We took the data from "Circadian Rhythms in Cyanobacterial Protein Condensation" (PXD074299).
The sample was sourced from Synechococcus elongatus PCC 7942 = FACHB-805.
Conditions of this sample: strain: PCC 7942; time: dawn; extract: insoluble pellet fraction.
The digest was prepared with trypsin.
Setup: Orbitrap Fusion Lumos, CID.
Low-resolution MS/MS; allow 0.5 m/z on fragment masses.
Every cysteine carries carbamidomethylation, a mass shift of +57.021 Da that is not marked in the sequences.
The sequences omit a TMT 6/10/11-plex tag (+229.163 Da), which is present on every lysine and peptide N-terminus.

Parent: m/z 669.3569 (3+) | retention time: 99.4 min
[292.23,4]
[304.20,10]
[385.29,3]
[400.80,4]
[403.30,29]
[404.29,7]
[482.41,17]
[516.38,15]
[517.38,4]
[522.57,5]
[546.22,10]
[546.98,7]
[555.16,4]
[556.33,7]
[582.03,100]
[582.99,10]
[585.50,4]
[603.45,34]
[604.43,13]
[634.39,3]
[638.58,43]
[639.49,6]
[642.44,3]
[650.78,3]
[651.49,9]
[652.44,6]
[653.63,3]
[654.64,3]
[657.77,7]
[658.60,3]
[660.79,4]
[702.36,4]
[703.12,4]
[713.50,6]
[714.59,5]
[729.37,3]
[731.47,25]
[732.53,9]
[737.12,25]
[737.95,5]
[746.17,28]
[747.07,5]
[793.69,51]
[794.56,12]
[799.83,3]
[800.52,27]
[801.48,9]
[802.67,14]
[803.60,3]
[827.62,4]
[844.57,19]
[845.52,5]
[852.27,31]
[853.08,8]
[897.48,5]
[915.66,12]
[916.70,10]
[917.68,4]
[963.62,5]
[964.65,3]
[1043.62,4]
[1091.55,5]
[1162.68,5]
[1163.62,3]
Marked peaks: 304.20 is y2, 385.29 is y3-18, 403.30 is y3, 404.29 is y3 M+1, 482.41 is b6^2+, 516.38 is y4, 517.38 is y4 M+1, 522.57 is y9^2+, 546.22 is b7^2+, 582.03 is b8^2+, 585.50 is y5-18, 603.45 is y5, 604.43 is y5 M+1, 638.58 is b9^2+, 713.50 is y6-18, 729.37 is b4, 731.47 is y6, 737.12 is b11-18^2+, 746.17 is b11^2+, 793.69 is b12-18^2+, 800.52 is b5, 801.48 is b5 M+1, 802.67 is b12^2+, 844.57 is y7, 845.52 is y7 M+1, 852.27 is b13^2+, 915.66 is y8, 963.62 is b6, 964.65 is b6 M+1, 1043.62 is y9, 1091.55 is b7, 1162.68 is b8, 1163.62 is b8 M+1
Call: PTDWAYQALQSLVER
Reliability: 99%
Modified residues: only the fixed ones
Elemental formula: C88[13C]4H141N22[15N]O27
Bond coverage: 10 of 14
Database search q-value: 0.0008